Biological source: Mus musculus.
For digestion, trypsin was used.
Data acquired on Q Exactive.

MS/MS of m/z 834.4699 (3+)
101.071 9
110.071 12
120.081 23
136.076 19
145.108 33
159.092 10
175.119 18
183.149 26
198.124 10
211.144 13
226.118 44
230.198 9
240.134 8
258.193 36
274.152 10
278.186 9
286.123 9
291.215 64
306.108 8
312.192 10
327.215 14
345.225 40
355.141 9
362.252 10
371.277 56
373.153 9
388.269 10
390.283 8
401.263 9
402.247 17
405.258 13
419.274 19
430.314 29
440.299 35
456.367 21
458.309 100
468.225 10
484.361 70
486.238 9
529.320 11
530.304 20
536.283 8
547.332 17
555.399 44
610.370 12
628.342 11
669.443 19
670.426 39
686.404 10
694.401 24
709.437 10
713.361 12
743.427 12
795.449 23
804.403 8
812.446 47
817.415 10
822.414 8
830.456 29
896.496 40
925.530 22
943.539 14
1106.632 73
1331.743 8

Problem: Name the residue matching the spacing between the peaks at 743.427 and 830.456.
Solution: The peaks are 87.029 apart, matching serine (S) with residue mass 87.032.

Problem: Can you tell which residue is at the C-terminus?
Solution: Lysine, written K.

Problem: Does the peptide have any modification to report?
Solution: Yes. On the peptide: an iTRAQ 4-plex tag on the N-terminus and an iTRAQ 4-plex tag on K20.

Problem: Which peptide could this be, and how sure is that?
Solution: (+144.10)-ISIPMGSLINPQPITTFQQK(+144.10), 99%

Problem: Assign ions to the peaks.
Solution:
b3	458.309
y8	1106.632
y1	291.215
b7-H2O	812.446
int(PQ)	226.118
b2	345.225
y6	896.496
b1	258.193
b3-H2O	440.299
tag ion	145.108
b7	830.456
a3	430.314
int(IP-CO)	183.149
y4	694.401
Imm-F	120.081
y5	795.449
b8-H2O	925.530
y3-NH3	530.304
y2	419.274
y3	547.332
y2-NH3	402.247
b8	943.539
b2-H2O	327.215
int(IP)	211.144
b6	743.427
y3-H2O	529.320
int(PIT)	312.192
int(PQ-CO)	198.124
b5	686.404
Imm-Q	101.071
a1	230.198
int(PMGS)	373.153
int(PMGSL)	486.238
int(PMG)	286.123
y2-H2O	401.263
y10	1331.743

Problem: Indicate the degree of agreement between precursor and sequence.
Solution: m/z calculated: 834.4728. Resulting error: -3.5 ppm.

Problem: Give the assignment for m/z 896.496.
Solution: The annotation at m/z 896.496 is y6, which stands for the last 6 residues (TTFQQK), charge 1+.